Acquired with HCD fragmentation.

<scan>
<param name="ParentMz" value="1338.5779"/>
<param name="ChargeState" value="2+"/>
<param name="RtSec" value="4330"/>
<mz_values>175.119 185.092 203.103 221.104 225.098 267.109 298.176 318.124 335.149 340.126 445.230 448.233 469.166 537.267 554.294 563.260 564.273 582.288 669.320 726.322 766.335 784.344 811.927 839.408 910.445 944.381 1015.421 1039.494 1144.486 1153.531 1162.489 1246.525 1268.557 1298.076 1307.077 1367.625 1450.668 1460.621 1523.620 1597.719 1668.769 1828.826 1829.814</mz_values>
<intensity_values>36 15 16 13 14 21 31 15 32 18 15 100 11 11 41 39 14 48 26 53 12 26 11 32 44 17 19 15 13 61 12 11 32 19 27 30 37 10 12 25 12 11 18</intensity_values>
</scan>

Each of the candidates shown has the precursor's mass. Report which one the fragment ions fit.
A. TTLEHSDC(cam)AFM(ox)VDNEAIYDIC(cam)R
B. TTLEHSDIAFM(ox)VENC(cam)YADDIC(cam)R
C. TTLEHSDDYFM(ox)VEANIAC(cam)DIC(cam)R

A. Matched b and y ions stand at 20 for A, 9 for B and 9 for C.

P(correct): 0.99
Peak assignments: 175.119 [y1], 335.149 [y2], 448.233 [y3], 563.260 [y4], 726.322 [y5], 839.408 [y6], 910.445 [y7], 1039.494 [y8], 1153.531 [y9], 1268.557 [y10], 1367.625 [y11], 203.103 [b2], 445.230 [b4], 582.288 [b5], 669.320 [b6], 784.344 [b7], 944.381 [b8], 1015.421 [b9], 1162.489 [b10], 1523.620 [b13], 318.124 [y2-NH3], 1450.668 [y12-CH4SO], 1668.769 [y14-CH4SO], 185.092 [b2-H2O], 298.176 [b3-H2O], 564.273 [b5-H2O], 766.335 [b7-H2O], 554.294 [a5], 225.098 [internal HS], 267.109 [internal EH], 340.126 [internal HSD], 469.166 [internal EHSD]